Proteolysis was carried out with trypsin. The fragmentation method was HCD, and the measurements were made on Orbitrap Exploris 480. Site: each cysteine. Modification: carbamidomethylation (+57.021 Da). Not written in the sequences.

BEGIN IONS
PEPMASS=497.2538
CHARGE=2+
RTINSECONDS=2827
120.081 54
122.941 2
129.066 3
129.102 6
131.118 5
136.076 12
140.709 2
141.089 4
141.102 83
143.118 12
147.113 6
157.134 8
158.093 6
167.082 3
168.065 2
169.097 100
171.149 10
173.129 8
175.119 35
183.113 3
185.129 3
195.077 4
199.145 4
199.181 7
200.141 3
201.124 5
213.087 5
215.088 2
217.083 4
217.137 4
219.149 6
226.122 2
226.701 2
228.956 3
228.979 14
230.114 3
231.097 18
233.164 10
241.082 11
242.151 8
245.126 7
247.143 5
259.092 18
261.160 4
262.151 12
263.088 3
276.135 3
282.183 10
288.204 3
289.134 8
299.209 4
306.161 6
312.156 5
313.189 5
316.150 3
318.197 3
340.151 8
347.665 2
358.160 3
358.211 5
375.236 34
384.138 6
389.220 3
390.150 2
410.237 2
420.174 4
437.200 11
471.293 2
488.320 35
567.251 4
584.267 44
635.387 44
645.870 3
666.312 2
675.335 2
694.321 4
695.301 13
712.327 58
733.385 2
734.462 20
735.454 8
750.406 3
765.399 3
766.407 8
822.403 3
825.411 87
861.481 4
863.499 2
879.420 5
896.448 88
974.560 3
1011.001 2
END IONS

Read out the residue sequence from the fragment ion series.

From precursor m/z 497.2538 and charge 2+, the neutral mass comes to 992.493 Da.

y series (read from the C-terminus; start 19.018, water plus a proton):
y1 175.119: +156.101 = R
y2 306.161: +131.042 = M
y3 437.200: +131.039 = M
y4 584.267: +147.067 = F
y5 712.327: +128.060 = Q
y6 825.411: +113.084 = L/I
y7 896.448: +71.037 = A
Last y ion to MH+: 97.05 = P

b ions, from the N-terminus, starting at a proton (1.007):
b2 169.097: +168.090 = perhaps A + P (order unknown)
b3 282.183: +113.086 = L/I
b4 410.237: +128.054 = Q

The match is PALQFMMR (calculated mass 992.494 Da). The masses do not tell L from I, so that choice is not read from the ladders.

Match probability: 99%
Annotation: 120.081 is imm(F) | 141.102 is a(2) | 157.134 is internal AL-CO | 158.093 is y(1)-NH3 | 169.097 is b(2) | 175.119 is y(1) | 185.129 is internal AL | 242.151 is internal LQ | 263.088 is internal MM | 276.135 is internal QF | 282.183 is b(3) | 289.134 is y(2)-NH3 | 306.161 is y(2) | 313.189 is internal ALQ | 389.220 is internal LQF | 410.237 is b(4) | 420.174 is y(3)-NH3 | 437.200 is y(3) | 584.267 is y(4) | 695.301 is y(5)-NH3 | 712.327 is y(5) | 825.411 is y(6) | 879.420 is y(7)-NH3 | 896.448 is y(7)